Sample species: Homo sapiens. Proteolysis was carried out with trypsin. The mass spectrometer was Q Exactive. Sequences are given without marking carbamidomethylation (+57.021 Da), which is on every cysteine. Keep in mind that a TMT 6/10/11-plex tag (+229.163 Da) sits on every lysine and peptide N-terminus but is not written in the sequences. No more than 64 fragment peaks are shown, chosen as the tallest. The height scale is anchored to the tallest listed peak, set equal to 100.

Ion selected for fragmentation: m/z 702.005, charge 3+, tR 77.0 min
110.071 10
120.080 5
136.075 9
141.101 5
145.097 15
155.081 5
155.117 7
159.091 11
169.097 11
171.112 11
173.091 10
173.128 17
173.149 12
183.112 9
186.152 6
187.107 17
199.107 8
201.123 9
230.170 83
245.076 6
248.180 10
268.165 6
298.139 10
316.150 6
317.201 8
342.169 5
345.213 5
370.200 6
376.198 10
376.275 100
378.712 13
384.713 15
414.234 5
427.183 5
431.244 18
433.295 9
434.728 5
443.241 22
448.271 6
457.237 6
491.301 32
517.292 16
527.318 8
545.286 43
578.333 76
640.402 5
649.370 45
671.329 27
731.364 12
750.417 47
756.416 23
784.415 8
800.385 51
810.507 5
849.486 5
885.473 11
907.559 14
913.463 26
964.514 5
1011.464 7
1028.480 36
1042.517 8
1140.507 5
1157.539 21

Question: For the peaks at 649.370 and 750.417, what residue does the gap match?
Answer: Delta = 101.047; match: threonine (T) (residue mass 101.048).

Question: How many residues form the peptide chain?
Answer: 14 residues.

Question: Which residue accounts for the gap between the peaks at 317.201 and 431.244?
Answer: The peaks are 114.043 apart, matching asparagine (N) with residue mass 114.043.

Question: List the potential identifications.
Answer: SNNWS[Phospho]LEDVTASDK
P(correct): 99%

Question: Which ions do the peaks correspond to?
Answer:
* 145.10 = int TA-CO
* 155.08 = int TA-H2O
* 159.09 = immonium W
* 173.09 = int TA
* 173.13 = int VT-CO
* 183.11 = int VT-H2O
* 201.12 = int VT
* 230.17 = intact tag
* 245.08 = int ED
* 298.14 = int DVT-H2O
* 316.15 = int DVT
* 317.20 = b1
* 376.28 = y1
* 431.24 = b2
* 491.30 = y2
* 517.29 = a3
* 545.29 = b3
* 578.33 = y3
* 649.37 = y4
* 731.36 = b4
* 750.42 = y5
* 800.39 = b5-H3PO4
* 849.49 = y6
* 913.46 = b6-H3PO4
* 964.51 = y7
* 1042.52 = b7-H3PO4
* 1157.54 = b8-H3PO4